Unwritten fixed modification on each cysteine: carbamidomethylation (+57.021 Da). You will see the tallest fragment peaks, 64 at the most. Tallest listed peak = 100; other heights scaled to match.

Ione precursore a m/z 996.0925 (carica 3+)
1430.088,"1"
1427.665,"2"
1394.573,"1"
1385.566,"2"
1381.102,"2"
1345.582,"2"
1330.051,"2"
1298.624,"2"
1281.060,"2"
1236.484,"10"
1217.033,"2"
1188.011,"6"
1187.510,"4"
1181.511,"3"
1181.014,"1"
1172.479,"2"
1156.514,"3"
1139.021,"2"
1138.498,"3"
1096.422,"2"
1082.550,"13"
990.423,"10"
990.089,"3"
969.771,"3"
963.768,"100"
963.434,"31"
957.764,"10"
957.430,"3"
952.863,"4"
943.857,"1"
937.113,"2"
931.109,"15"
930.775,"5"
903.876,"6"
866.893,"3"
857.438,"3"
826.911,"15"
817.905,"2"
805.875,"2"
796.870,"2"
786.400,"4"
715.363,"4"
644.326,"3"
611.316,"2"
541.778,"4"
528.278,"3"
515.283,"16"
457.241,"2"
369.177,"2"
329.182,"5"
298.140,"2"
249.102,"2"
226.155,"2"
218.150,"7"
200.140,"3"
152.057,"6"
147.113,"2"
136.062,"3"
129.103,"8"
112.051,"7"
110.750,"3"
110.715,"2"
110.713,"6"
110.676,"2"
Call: KAEGAAT[Phospho]EEEGT[Phospho]PKESEPQAAAEPAEAK
Certainty: moderate
Other possibilities: KAEGAAT[Phospho]EEEGTPKES[Phospho]EPQAAAEPAEAK (very low)
The site of the modification is ambiguous.
Protein: Brain acid soluble protein 1 (BASP1, P80723); Location: 25-52; Species: Homo sapiens; Observed mass: 2985.256 Da
Fragment annotation (first sequence): 147.113 (y(1)+), 218.150 (y(2)+), 515.283 (y(5)+), 644.326 (y(6)+), 715.363 (y(7)+), 786.400 (y(8)+), 857.438 (y(9)+), 1082.550 (y(11)+), 541.778 (y(11)++), 1298.624 (y(13)+), 1427.665 (y(14)+), 826.911 (y(16)++), 200.140 (b(2)+), 329.182 (b(3)+), 457.241 (b(5)+), 528.278 (b(6)+), 1096.422 (b(10)+), 952.863 (b(17)++), 129.103 (y(1)-H2O+), 817.905 (y(16)-H2O++), 1181.014 (y(22)-H3PO4++), 1385.566 (y(26)-NH3++), 369.177 (b(4)-NH3+), 611.316 (b(7)-H3PO4+), 903.876 (b(17)-H3PO4++), 943.857 (b(17)-H2O++), 1187.510 (b(23)-H3PO4++), 963.434 (precursor-H3PO4+++), 990.089 (precursor-H2O+++), 990.423 (precursor-NH3+++), 226.155 (PK internal), 298.140 (AEP internal), 963.768 (precursor-H3PO4+++ M+1), 1181.511 (y(22)-H3PO4++ M+1), 1188.011 (b(23)-H3PO4++ M+1)

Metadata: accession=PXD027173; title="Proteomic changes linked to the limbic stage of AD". The material is from Homo sapiens. Recorded for this sample: material: brain tissue, entorhinal cortex; clinical group: Alzheimer's disease (Braak stage III-IV); extract: Fe(III)-IMAC phosphopeptide enrichment. Proteolysis was carried out with trypsin. Mass spectrometer Q Exactive HF, fragmentation HCD.